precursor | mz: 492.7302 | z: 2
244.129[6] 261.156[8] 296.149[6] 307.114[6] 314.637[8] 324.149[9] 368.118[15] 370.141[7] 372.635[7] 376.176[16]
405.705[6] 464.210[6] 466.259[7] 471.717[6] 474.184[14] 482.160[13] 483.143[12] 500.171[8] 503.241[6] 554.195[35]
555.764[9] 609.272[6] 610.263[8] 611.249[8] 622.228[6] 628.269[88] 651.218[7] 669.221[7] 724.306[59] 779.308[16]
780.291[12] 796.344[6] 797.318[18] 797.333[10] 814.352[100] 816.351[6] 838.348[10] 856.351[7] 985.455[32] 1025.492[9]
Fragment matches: [(261.156, "y2+ +NK"), (376.176, "y3+ +D"), (628.269, "y5+ +HN(+0.98)"), (314.637, "y5++"), (814.352, "y6+ +W"), (464.210, "y7++ +I"), (609.272, "b5+"), (724.306, "b6+ +D"), (838.348, "b7+ +N"), (244.129, "y2-NH3+"), (474.184, "y4-NH3+"), (610.263, "y5-H2O+"), (611.249, "y5-NH3+"), (796.344, "y6-H2O+"), (797.318, "y6-NH3+"), (368.118, "int HN(+0.98)D"), (482.160, "int HN(+0.98)DN"), (554.195, "int WHN(+0.98)D")]
Hits:
1) GIWHN(+0.98)DNK, probability 98%
Modified residues: deamidation on N5
Molecular formula: C43H61N13O14
Share of listed intensity explained: 68%
Bonds covered: 6 of 7
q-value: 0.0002

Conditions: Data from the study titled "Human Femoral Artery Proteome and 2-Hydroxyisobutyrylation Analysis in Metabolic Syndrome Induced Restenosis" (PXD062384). Organism(s): Homo sapiens. Proteolysis was carried out with trypsin. Spectra were acquired on timsTOF Pro. The peak lists were processed by MaxQuant, which moves fragments of known charge to their 1+ m/z.